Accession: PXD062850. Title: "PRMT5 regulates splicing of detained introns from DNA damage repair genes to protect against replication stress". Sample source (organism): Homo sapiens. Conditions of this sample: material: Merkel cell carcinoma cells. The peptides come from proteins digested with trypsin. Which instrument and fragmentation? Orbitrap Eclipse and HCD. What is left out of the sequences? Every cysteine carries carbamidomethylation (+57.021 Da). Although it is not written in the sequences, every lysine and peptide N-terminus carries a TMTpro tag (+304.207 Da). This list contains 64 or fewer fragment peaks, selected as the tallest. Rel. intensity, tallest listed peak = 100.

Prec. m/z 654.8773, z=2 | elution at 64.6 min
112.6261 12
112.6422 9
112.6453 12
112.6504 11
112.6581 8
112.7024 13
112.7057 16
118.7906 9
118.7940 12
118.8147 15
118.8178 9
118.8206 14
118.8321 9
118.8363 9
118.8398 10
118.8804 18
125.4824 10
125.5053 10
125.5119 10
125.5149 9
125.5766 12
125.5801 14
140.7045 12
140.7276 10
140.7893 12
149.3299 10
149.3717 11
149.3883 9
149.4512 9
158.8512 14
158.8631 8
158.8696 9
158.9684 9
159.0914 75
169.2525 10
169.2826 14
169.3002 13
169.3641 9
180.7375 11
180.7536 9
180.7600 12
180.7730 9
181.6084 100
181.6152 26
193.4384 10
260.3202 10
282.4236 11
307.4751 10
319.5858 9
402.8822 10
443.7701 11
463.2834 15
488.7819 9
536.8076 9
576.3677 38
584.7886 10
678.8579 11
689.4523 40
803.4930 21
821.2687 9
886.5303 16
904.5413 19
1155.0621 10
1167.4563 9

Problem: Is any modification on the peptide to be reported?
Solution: Nope.

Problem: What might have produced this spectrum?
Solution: ASILNTWIS - confident

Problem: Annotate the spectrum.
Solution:
m/z 463.2834: b2 +AS
m/z 576.3677: b3 +I
m/z 689.4523: b4 +L
m/z 803.4930: b5 +N
m/z 904.5413: b6 +T
m/z 886.5303: b6-H2O
m/z 159.0914: immonium W